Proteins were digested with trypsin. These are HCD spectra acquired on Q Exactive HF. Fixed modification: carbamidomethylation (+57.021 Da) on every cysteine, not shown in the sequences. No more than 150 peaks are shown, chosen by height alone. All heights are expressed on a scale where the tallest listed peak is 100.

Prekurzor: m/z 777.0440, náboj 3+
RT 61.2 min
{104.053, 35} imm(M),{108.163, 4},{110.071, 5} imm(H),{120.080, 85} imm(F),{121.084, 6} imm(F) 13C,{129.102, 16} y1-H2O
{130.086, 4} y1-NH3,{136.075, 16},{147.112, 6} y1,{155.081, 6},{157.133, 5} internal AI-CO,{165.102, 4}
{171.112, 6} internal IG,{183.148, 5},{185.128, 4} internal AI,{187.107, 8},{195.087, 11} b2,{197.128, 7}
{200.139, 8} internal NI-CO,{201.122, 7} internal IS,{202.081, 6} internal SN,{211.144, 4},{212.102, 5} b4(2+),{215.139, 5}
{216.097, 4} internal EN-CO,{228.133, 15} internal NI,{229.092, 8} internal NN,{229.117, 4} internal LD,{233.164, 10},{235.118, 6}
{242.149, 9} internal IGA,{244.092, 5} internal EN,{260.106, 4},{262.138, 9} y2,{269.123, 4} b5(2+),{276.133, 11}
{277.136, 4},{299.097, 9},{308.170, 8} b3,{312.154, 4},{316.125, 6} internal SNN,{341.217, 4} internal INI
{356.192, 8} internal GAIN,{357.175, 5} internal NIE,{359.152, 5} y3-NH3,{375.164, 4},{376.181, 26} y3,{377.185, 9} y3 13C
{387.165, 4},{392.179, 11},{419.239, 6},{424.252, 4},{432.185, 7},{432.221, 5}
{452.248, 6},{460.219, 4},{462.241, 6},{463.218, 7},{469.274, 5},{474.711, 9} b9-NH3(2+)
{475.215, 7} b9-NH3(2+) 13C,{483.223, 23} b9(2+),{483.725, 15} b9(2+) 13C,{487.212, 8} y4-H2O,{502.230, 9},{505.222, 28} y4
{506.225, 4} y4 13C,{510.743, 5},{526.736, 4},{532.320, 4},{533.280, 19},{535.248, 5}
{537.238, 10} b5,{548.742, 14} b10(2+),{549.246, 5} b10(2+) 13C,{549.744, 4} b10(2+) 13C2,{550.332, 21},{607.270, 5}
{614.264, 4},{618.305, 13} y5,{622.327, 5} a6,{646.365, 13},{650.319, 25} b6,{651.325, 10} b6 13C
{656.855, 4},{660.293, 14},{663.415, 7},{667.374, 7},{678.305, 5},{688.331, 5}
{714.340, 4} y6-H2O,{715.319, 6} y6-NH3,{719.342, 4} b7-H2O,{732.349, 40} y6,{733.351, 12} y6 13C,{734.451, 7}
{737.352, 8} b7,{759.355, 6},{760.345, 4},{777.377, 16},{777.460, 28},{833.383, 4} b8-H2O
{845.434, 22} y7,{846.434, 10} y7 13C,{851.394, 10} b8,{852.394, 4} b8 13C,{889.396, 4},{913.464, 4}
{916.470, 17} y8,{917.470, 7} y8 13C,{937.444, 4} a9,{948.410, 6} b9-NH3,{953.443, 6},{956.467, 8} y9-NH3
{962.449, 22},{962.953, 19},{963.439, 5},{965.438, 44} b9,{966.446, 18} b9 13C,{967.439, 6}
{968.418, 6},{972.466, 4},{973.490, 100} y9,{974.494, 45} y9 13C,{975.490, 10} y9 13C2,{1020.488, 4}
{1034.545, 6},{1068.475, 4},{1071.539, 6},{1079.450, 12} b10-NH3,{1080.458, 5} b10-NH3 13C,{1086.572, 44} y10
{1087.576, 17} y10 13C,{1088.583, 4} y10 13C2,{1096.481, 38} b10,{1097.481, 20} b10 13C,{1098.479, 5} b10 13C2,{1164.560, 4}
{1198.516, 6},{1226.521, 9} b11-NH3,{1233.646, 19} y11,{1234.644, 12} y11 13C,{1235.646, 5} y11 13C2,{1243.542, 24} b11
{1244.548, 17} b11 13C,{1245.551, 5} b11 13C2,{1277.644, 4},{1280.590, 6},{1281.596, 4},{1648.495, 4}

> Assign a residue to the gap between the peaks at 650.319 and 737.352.
The peaks are 87.033 apart, matching serine (S) with residue mass 87.032.

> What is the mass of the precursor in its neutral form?
The calculation (m/z − 1.00728) × 3 returns 2328.110 Da.

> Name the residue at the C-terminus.
K (lysine).

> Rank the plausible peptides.
GHLDNISNNMFIGAINIENDK (confident, 99%)

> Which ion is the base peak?
m/z 973.490 is y9: the last 9 residues (GAINIENDK), charge 1+.

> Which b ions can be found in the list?
b2, b3, b4, b5, b6, b7, b8, b9, b10 and b11.

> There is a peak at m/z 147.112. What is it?
m/z 147.112 represents y1, namely the last residue (K), charge 1+.